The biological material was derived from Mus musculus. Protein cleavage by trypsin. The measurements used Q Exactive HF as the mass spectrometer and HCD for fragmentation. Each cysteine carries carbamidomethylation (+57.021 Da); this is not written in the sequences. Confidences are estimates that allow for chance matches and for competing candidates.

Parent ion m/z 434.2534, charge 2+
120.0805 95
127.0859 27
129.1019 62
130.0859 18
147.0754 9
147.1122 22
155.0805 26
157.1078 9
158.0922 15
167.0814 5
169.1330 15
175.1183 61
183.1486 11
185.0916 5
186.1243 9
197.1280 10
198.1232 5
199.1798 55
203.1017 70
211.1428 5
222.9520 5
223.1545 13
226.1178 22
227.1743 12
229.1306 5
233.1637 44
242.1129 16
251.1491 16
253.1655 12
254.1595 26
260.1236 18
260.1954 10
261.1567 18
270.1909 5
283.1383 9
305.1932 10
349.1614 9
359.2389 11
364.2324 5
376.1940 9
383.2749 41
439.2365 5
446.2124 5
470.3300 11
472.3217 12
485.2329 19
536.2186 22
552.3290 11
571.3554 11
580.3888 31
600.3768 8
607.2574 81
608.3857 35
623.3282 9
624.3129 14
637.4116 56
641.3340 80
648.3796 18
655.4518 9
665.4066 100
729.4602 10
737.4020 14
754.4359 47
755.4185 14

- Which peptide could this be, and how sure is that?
  1. LLRPQGPS	0.95

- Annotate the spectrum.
  665.4066: b6
641.3340: y6
203.1017: y2
637.4116: a6
199.1798: a2
383.2749: b3
608.3857: b5
580.3888: a5
485.2329: y5
260.1236: y3
648.3796: b6-NH3
242.1129: y3-H2O
624.3129: y6-NH3
227.1743: b2
283.1383: internal PQG
623.3282: y6-H2O
439.2365: internal RPQG
185.0916: y2-H2O

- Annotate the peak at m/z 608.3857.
  m/z 608.3857 corresponds to b5, i.e. the first 5 residues (LLRPQ), charge 1+.

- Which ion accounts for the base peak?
  mz=665.4066; ion=b6; description=the first 6 residues (LLRPQG), charge 1+

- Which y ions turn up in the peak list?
  y2, y3, y5 and y6.